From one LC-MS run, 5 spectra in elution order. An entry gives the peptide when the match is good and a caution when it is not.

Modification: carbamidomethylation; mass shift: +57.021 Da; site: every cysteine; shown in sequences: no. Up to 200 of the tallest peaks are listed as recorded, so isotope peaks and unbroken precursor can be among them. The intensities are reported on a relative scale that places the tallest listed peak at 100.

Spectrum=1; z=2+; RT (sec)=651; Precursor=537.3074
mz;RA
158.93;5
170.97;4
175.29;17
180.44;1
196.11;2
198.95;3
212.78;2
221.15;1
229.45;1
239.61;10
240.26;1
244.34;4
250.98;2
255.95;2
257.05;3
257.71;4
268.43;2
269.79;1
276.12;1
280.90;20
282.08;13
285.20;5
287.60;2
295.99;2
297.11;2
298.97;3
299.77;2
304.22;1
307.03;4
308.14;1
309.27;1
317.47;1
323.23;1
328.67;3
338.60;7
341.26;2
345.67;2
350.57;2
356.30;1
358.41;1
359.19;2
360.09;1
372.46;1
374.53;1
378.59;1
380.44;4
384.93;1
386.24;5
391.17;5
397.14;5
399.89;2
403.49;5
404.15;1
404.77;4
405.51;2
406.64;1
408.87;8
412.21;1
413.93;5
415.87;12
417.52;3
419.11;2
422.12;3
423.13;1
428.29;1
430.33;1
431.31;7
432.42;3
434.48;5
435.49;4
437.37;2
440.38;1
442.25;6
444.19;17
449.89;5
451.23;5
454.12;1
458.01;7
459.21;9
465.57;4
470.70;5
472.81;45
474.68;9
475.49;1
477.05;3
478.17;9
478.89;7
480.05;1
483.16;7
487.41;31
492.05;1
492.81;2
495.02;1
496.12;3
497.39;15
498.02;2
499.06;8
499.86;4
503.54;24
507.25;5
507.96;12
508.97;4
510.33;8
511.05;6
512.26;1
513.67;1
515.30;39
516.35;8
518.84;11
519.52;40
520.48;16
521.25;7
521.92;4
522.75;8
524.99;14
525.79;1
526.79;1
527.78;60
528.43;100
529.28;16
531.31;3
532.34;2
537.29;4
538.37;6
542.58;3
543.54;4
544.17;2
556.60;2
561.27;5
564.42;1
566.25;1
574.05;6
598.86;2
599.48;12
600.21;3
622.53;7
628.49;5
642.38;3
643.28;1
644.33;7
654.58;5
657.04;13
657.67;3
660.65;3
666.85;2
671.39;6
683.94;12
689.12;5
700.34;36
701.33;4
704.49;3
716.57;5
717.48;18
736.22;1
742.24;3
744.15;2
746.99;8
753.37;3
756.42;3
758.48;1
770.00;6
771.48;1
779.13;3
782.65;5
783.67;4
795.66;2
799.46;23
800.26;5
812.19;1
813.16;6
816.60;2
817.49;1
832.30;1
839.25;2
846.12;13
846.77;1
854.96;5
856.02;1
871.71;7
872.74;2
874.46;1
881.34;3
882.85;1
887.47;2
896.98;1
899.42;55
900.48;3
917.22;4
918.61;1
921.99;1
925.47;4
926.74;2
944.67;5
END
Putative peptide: SSEVAGLVRR
Estimated confidence: 50%
Close rivals: something else (50%)
Fragment ions: y1 or b2 175.29, prec-H2O++ 528.43, b6 531.31, y4 543.54, b7 644.33, y8 or b9 899.42

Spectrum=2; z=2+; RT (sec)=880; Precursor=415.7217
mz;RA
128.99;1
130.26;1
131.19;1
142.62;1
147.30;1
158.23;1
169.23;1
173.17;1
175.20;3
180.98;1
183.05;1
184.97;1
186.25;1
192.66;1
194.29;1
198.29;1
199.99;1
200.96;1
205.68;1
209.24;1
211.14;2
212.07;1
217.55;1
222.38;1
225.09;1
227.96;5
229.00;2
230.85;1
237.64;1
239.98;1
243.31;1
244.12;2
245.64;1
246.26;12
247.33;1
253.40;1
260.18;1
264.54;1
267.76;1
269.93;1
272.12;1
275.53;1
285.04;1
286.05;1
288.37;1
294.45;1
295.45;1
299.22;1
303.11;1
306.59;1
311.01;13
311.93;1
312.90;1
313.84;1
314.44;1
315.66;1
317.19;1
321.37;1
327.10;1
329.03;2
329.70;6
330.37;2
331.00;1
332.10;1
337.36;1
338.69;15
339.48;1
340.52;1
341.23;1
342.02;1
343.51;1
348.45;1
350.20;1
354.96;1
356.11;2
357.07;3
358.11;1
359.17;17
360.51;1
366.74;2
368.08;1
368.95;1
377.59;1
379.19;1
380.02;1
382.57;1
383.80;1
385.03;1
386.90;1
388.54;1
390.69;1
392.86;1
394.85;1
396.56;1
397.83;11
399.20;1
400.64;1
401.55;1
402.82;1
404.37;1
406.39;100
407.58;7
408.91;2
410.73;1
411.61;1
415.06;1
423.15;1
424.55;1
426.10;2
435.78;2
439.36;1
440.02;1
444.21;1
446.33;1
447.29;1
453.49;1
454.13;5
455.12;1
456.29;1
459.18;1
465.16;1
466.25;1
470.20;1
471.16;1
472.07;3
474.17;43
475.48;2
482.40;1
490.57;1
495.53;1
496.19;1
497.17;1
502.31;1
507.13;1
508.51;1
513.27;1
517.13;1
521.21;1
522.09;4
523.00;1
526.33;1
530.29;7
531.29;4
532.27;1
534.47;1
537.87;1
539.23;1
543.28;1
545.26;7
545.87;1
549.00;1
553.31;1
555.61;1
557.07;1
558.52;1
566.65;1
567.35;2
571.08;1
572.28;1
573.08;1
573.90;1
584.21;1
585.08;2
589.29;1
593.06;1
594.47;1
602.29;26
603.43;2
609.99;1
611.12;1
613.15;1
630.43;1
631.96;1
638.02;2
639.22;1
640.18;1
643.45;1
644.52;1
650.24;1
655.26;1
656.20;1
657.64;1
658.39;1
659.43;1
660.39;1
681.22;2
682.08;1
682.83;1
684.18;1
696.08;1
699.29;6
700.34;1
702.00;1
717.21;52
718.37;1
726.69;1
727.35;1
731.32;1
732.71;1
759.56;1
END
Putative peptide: QLDDIAR
Estimated confidence: 40%
Close rivals: IDADQLR (5%); something else (55%)
Fragment ions, taking the likeliest candidate: y1 175.20, y2 246.26, b3 357.07, b3 M+1 358.11, y3 359.17, prec-H2O++ 406.39, b4-H2O 454.13, b4-H2O M+1 455.12, b4 472.07, y4 474.17

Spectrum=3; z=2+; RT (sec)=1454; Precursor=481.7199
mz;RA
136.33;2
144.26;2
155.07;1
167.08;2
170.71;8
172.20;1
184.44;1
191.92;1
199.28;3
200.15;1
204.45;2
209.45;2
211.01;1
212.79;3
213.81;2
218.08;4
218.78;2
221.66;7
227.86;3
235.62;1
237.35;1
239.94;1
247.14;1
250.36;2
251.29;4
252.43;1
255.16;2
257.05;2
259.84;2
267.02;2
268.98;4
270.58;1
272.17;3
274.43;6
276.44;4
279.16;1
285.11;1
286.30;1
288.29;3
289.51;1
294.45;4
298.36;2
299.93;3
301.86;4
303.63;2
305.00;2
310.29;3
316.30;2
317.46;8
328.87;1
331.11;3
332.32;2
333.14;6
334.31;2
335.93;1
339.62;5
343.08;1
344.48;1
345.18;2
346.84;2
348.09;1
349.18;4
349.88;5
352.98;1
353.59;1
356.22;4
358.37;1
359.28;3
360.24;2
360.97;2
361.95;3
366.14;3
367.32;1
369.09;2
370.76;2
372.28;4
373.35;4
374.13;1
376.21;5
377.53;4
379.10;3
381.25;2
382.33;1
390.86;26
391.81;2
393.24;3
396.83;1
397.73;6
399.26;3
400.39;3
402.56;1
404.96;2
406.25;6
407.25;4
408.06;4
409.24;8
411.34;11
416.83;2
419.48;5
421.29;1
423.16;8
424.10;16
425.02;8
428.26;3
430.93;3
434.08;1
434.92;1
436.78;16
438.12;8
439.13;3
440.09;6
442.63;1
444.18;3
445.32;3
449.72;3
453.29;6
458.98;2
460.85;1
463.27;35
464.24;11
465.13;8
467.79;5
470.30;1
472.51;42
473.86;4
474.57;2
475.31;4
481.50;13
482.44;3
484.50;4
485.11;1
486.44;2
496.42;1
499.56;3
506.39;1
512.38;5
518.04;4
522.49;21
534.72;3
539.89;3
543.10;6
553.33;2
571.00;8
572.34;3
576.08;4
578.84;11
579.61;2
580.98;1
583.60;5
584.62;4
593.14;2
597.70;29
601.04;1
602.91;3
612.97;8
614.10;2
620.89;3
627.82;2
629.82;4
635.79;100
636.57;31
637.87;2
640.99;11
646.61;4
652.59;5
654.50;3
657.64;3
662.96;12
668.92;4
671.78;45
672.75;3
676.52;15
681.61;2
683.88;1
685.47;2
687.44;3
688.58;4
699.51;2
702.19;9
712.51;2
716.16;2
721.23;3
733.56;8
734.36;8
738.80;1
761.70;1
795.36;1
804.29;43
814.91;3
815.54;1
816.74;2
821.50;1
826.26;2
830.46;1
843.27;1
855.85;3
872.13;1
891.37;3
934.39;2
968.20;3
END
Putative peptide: ASYSMEFK
Estimated confidence: 60%
Close rivals: something else (40%)
Fragment ions: y3 423.16, prec-H2O++ 472.51, y6 804.29, y7 891.37

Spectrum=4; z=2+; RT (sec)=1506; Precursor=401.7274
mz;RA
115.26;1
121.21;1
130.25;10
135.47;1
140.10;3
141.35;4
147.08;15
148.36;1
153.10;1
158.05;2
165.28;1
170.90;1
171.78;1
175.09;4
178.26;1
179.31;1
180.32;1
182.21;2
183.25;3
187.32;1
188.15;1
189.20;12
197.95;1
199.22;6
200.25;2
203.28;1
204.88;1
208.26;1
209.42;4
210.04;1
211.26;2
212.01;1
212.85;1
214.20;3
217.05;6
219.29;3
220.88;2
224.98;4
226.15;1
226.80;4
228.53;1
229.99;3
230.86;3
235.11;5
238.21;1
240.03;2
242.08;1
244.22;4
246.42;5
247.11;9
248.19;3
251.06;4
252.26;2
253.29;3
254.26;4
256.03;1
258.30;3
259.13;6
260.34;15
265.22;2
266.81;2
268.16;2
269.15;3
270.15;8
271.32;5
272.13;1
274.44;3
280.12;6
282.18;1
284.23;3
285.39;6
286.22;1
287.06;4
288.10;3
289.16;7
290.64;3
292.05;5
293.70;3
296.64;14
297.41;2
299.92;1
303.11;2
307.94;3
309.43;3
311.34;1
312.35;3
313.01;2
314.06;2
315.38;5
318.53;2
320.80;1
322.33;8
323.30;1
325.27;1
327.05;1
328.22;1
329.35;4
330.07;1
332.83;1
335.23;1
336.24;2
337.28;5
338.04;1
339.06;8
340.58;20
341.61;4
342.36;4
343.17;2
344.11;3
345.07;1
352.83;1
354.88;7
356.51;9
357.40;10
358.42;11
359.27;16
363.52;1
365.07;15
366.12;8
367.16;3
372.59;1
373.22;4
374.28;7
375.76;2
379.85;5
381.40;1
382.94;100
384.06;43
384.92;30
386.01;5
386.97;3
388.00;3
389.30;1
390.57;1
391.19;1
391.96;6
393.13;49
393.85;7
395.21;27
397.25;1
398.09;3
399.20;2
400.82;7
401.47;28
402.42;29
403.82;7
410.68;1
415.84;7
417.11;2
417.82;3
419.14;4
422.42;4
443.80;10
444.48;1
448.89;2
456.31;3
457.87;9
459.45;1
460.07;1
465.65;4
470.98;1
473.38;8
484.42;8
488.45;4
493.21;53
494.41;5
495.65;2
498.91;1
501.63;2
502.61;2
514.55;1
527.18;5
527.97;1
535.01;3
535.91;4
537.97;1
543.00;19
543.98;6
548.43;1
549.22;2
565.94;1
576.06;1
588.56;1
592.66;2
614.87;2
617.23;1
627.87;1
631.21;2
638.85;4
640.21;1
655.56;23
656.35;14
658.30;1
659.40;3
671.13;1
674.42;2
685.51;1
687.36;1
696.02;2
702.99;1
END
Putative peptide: unassigned

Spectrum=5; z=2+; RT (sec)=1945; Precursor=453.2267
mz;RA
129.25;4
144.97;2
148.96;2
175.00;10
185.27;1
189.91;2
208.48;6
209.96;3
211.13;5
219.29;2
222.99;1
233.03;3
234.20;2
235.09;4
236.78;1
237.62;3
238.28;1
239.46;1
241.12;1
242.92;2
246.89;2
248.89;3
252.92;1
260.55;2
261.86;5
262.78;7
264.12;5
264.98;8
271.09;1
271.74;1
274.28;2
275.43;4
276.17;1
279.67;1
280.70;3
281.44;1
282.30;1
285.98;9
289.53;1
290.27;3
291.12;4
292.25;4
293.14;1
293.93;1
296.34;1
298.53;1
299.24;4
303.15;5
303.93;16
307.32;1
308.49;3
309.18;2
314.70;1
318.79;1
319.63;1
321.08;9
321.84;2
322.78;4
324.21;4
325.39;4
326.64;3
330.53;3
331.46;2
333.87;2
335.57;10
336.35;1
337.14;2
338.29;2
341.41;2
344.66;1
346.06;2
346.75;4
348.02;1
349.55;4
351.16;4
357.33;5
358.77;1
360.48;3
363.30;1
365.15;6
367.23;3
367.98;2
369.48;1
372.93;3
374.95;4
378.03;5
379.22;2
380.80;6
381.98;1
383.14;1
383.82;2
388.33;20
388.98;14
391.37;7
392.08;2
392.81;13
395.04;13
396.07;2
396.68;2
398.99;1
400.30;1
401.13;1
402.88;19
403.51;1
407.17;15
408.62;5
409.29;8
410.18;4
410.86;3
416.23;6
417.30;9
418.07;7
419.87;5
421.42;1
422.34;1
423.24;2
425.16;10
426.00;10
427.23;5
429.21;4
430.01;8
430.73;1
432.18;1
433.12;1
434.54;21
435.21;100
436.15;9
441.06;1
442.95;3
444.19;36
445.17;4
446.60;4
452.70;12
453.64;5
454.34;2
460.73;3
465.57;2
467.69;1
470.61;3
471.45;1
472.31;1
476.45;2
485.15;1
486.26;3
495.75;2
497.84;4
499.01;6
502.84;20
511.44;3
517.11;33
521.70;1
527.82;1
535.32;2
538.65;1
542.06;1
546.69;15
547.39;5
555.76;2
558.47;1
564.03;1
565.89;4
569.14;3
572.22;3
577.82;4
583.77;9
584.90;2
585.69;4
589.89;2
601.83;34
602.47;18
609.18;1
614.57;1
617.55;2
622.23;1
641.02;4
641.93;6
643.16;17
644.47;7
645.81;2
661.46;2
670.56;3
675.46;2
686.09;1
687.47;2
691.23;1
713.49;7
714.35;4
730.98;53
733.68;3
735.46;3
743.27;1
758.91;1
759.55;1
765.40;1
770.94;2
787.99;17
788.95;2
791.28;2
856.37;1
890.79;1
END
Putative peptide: SMGLNVEGV
Estimated confidence: 40%
Close rivals: something else (60%)
Fragment ions: y2 175.00, y3-H2O 285.98, y3 303.93, b4 388.98, y4 402.88, prec-H2O++ 444.19, y5-H2O 499.01, b5 502.84, y5 517.11, b6 601.83, b7 730.98, b8 787.99, b8 M+1 788.95

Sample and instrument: Proteins were cut into peptides with trypsin. Instrument and fragmentation method: LTQ Orbitrap, CID. Fragment masses are of low resolution, good to about 0.5 m/z.